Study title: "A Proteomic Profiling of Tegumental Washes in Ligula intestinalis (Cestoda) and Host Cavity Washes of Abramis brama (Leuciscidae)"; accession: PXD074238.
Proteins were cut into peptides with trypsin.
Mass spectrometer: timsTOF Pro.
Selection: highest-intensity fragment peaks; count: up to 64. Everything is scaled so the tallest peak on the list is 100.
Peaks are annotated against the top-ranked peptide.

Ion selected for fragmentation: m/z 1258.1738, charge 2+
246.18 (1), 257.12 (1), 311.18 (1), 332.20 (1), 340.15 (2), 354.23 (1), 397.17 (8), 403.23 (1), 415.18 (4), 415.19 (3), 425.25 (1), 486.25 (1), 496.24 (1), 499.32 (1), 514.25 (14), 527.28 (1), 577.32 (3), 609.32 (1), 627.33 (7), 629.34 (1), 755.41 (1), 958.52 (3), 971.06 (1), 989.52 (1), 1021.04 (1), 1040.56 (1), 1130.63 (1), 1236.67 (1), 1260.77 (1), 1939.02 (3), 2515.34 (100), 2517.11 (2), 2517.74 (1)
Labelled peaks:
y2: 246.18
y5: 577.32
y9: 958.52
b4: 415.18
b5: 514.25
b6: 627.33
b7: 755.41
b10: 1040.56
b19: 1939.02
b3-H2O: 340.15
b4-H2O: 397.17
b5-H2O: 496.24
b6-H2O: 609.32
a5: 486.25
parent: 2515.34
ID: (fo)-VETGVLKPGMVVTFAPANVTTEVK
Match confidence: speculative